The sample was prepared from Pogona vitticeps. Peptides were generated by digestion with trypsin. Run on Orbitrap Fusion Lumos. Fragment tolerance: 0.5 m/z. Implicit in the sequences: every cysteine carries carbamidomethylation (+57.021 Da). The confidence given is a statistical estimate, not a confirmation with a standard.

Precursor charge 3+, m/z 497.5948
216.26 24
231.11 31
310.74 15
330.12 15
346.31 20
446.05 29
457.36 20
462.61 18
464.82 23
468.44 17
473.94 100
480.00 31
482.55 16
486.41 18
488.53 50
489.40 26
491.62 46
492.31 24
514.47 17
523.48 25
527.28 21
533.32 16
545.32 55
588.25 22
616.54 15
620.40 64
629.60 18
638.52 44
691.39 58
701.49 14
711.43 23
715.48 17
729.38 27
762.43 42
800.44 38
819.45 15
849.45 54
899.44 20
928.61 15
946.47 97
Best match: SKTEVPSAASEEKK 99%
Chemical formula: C62H107N17O25
Error: +0.1 ppm
Cleavages seen: 9 of 13
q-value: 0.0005
Taxon: Pogona vitticeps
Annotated peaks: 216.26 [b2], 346.31 [y6^2], 464.82 [y9-H2O^2], 473.94 [y9^2], 480.00 [b10^2], 491.62 [p-H2O^3], 514.47 [y10-H2O^2], 523.48 [y10^2], 527.28 [b5-H2O], 533.32 [y4], 545.32 [b5], 588.25 [y11^2], 620.40 [y5], 638.52 [y12^2], 691.39 [y6], 711.43 [b7-H2O], 729.38 [b7], 762.43 [y7], 800.44 [b8], 849.45 [y8], 946.47 [y9]